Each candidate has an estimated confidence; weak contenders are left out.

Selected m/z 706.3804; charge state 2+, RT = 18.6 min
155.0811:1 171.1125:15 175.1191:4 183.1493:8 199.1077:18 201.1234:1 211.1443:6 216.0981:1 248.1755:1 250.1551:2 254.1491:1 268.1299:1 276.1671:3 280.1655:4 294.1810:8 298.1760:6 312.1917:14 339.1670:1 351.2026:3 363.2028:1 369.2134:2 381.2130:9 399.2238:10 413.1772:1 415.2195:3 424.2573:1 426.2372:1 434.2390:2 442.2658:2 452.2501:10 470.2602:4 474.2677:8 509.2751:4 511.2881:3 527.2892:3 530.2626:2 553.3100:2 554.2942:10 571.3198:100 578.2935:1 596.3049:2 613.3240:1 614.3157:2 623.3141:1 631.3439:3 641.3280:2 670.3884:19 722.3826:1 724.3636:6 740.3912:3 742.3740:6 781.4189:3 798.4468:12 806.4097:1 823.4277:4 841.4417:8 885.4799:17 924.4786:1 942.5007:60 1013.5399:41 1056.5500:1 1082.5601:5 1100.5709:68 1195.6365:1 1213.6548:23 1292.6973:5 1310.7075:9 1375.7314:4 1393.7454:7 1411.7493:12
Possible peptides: {"TPLSAGSQVPPTTR": 0.99}
Monoisotopic mass: 1410.7467 Da | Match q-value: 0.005 | Protein match: Carbohydrate binding domain cbm49 protein (ACA1_245650, L8GK98) | Protein positions: 265-278 | Residues whose order the peaks leave open: P11-T12
Annotation:
171.11	a2+
175.12	y1+
183.15	PL-CO internal
199.11	b2+
201.12	LS internal
211.14	PL internal
216.10	SQ internal
276.17	y2+
280.17	PLS-H2O internal
294.18	b3-H2O+
298.18	PLS internal
312.19	b3+
369.21	PLSA internal
381.21	b4-H2O+
399.22	b4+
426.24	PLSAG internal
434.24	y8-H2O++
442.27	a5+
452.25	b5-H2O+
470.26	b5+
474.27	y4+
509.28	b6-H2O+
553.31	y5-H2O+
554.29	y5-NH3+
571.32	y5+
596.30	b7-H2O+
614.32	b7+
670.39	y6+
724.36	b8-H2O+
742.37	b8+
781.42	y7-NH3+
798.45	y7+
823.43	b9-H2O+
841.44	b9+
885.48	y8+
942.50	y9+
1013.54	y10+
1082.56	y11-H2O+
1100.57	y11+
1195.64	y12-H2O+
1213.65	y12+
1292.70	y13-H2O+
1310.71	y13+
1411.75	precursor+

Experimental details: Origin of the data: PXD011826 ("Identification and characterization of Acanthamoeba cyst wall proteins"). The sample comes from Acanthamoeba castellanii str. Neff. Experimental condition: strain: Neff; material: purified mature cyst walls. The proteins were cleaved with trypsin.